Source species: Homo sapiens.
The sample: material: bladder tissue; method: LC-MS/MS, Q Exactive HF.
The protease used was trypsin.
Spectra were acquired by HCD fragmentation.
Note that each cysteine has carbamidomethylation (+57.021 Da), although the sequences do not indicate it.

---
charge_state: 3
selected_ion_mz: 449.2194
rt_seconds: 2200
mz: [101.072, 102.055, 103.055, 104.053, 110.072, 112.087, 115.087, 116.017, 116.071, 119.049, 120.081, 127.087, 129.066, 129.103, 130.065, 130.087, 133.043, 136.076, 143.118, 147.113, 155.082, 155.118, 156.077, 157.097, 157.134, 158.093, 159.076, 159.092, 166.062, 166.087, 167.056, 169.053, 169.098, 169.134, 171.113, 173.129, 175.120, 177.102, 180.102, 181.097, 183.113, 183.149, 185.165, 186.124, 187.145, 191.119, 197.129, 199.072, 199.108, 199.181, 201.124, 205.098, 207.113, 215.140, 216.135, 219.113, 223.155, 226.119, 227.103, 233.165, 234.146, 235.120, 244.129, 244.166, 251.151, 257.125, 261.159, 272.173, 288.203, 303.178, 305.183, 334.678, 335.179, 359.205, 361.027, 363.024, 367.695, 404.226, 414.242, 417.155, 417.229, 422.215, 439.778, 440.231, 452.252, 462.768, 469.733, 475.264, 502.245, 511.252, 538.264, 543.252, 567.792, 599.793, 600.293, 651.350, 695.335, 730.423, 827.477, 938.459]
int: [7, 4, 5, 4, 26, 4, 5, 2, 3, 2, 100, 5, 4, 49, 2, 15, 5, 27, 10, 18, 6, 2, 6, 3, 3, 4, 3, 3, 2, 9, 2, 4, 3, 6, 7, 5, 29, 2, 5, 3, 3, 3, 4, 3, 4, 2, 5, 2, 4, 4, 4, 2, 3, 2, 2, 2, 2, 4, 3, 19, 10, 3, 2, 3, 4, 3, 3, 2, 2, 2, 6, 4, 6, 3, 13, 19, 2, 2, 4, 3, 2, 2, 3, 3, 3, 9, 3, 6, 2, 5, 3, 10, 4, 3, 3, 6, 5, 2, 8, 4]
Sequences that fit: {"FLM[+15.9949]DKENFASK": "99%"}
Calculated monoisotopic mass: 1344.6384 Da
Error: -1.5 ppm
Explained intensity: 41%
Backbone bonds with an ion: 8 of 10
From protein: 1-phosphatidylinositol 4,5-bisphosphate phosphodiesterase epsilon-1 (PLCE1, Q9P212)
Location: 1373-1383
Species: Homo sapiens
Order not fixed by the main ion series: D4-K5, E6-N7
Peak assignments: 120.081 = immonium F; 129.103 = y1-H2O; 233.165 = a2; 147.113 = y1; 130.087 = y1-NH3; 234.146 = y2; 543.252 = y9 2+; 305.183 = y3; 511.252 = y9-CH4SO 2+; 695.335 = y6; 102.055 = immonium E; 104.053 = immonium M; 567.792 = y10-CH4SO 2+; 938.459 = y8; 261.159 = b2; 469.733 = y8 2+; 600.293 = y10 2+ M+1; 599.793 = y10 2+; 452.252 = y4; 216.135 = y2-H2O